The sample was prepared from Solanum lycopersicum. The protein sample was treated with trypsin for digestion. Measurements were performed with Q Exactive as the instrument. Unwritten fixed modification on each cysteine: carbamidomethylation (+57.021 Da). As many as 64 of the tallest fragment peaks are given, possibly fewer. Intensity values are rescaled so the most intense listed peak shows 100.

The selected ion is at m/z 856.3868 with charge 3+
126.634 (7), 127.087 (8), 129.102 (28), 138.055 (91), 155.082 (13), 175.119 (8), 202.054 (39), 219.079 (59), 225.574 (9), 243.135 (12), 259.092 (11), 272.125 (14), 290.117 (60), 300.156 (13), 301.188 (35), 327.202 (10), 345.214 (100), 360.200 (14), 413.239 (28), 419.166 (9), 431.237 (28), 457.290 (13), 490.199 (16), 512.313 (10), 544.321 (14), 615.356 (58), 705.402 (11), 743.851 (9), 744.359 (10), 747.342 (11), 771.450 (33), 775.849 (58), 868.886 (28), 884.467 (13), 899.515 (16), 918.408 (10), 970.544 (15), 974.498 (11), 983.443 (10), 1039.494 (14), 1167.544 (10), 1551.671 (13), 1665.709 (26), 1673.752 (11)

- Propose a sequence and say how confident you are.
  AM(ox)AAEIEVADGPNDEGEM(ox)FTRPGK (0.99)

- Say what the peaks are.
  y_1-H2O (129.102), b_2-CH4SO (155.082), b_2 (219.079), int. AAE (272.125), b_3 (290.117), int. EVA (300.156), y_3 (301.188), int. IEVA (413.239), y_4 (457.290), b_5 (490.199), y_6 (705.402), y_14-CH4SO 2+ (743.851), y_14-CH4SO 2+ isotope (744.359), y_13 2+ (747.342), y_14 2+ (775.849), y_16 2+ (868.886), y_17 2+ (918.408), y_19 2+ (1039.494), y_10 (1167.544), y_15 (1665.709)

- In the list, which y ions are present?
  y3, y4, y6, y10, y13, y14, y15, y16, y17 and y19.

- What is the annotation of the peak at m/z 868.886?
  The peak at m/z 868.886 is assigned to y_16 2+, which represents the last 16 residues (ADGPNDEGEMFTRPGK), charge 2+.

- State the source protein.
  Cytochrome c domain-containing protein (LOC101248061, A0A3Q7FDY7), residues 132 to 155.